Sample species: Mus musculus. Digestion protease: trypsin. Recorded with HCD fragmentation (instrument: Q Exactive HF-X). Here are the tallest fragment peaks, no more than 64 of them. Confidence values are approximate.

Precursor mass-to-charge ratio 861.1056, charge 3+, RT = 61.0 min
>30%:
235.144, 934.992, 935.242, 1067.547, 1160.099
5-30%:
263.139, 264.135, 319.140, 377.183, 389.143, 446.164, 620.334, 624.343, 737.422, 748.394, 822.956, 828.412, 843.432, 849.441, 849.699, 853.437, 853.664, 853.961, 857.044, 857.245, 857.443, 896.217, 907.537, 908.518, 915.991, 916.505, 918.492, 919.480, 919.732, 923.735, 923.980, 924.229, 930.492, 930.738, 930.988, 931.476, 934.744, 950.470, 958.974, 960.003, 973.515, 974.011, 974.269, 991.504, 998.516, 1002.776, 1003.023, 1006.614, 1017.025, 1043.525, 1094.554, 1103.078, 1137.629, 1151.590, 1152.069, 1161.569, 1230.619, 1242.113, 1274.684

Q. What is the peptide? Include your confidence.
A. VYNATSDADLKEHMVGIIFSRSK (0.99)

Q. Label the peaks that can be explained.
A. 1160.099 is y21^2+; 235.144 is a2; 1067.547 is y19^2+; 1017.025 is y18^2+; 907.537 is y8; 1103.078 is y20^2+; 263.139 is b2; 377.183 is b3; 974.011 is y17^2+ M+1; 1006.614 is y9; 822.956 is y14^2+; 973.515 is y17^2+; 1151.590 is y21-NH3^2+; 737.422 is y6; 1274.684 is y11; 915.991 is y16^2+; 1094.554 is y20-NH3^2+; 1137.629 is y10; 624.343 is y5

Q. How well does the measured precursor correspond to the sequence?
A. The calculated value is m/z 861.1075, and the resulting error is -2.2 ppm.

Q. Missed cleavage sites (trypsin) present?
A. 2 skipped, after K11 and R21.